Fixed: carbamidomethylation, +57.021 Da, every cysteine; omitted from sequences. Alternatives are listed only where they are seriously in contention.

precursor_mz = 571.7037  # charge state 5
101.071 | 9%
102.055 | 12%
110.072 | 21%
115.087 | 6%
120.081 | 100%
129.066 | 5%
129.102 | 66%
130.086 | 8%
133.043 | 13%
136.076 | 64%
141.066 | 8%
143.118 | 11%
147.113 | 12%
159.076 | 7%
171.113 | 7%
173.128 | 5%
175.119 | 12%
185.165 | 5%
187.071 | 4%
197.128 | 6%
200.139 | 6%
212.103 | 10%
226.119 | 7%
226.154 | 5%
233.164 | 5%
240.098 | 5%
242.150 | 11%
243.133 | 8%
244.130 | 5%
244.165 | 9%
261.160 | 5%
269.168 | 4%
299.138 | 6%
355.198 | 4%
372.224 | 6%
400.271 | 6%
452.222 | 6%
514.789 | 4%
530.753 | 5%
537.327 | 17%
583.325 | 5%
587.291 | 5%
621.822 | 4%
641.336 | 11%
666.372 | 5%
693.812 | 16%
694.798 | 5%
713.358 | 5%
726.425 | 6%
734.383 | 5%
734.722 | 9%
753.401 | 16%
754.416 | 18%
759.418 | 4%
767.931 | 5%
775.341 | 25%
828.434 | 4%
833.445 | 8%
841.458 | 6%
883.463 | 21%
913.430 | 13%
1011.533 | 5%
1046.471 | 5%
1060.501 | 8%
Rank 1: KKDPNAPKRPPSAFFLFCSEHRPK
Confidence in the match: 99%
Formula: C130H200N38O33S
Theoretical neutral mass: 2853.4861 Da
Precursor error: -1.4 ppm
Bond coverage: 14 of 23
Source protein: High mobility group protein B2 (HMGB2, P26583)
Residues whose order the peaks leave open: P4-N5, P7-F14
Identified fragments:
| m/z | ion |
|---|---|
| 102.055 | imm. E |
| 110.072 | imm. H |
| 120.081 | imm. F |
| 129.102 | b2^2 |
| 130.086 | y1-NH3 |
| 133.043 | imm. C(cam) |
| 141.066 | int(SA-H2O) |
| 147.113 | y1 |
| 159.076 | int(SA) |
| 212.103 | int(PN) |
| 226.154 | y2-H2O |
| 233.164 | int(FL-CO) |
| 244.130 | int(KD) |
| 244.165 | y2 |
| 261.160 | int(FL) |
| 269.168 | y4^2 |
| 355.198 | b3-NH3 |
| 372.224 | b3 |
| 400.271 | y3 |
| 530.753 | y8^2 |
| 537.327 | y4 |
| 583.325 | b5 |
| 587.291 | y9^2 |
| 666.372 | y5 |
| 734.383 | y18^3 |
| 734.722 | y18^3+i |
| 753.401 | y6 |
| 759.418 | b14-NH3^2 |
| 767.931 | b14^2 |
| 828.434 | y21^3 |
| 841.458 | b15^2 |
| 913.430 | y7 |
| 1060.501 | y8 |

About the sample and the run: The analysed material came from Homo sapiens. Sample details: material: peripheral blood mononuclear cells; treatment: inflammatory stimulation; extract: nuclear proteins; method: Q Exactive LC-MS/MS. Proteolysis: trypsin. Fragmented by HCD.